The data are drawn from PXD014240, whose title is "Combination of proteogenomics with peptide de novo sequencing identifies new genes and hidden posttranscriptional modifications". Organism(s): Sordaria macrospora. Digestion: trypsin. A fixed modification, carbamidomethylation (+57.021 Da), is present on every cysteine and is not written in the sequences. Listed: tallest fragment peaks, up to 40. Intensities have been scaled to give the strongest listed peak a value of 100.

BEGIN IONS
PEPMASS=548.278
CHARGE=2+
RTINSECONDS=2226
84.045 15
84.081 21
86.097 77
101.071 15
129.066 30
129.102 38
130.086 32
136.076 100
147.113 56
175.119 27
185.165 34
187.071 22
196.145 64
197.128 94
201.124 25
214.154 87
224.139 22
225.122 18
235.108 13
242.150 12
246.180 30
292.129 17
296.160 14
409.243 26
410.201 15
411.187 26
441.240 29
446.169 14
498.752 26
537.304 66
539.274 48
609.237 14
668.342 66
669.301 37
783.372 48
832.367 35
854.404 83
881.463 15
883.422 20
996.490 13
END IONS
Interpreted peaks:
- 147.11: y_1 +K
- 246.18: y_2 +V
- 409.24: y_3 +Y
- 537.30: y_5 +GA
- 668.34: y_6 +M
- 783.37: y_7 +D
- 854.40: y_8 +A
- 242.15: b_2 +QI
- 129.10: y_1-H2O
- 130.09: y_1-NH3
- 224.14: b_2-H2O
- 225.12: b_2-NH3
- 296.16: b_3-NH3
- 410.20: b_4-H2O
- 411.19: b_4-NH3
- 669.30: b_7-H2O
- 832.37: b_8-H2O
- 101.07: a_1
- 214.15: a_2
- 539.27: p-H2O++
- 129.07: int GA
- 187.07: int AD
- 235.11: int AY
- 292.13: int GAY
- 84.05: imm(Q-NH3)
- 84.08: imm(K-NH3)
- 86.10: imm(L/I)
- 136.08: imm(Y)
Matches:
#1 QIADMGAYVK - confident, 99%
Modifications: none | Theoretical neutral mass: 1094.5430 Da | Share of listed intensity explained: 74% | Backbone bonds with an ion: 7 of 9 | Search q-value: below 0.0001 | Protein: Eukaryotic translation initiation factor 2 subunit alpha (SMACR_00938, A0A8S8ZPQ3) | Protein positions: 26-35 | Neutral mass: 1094.541 Da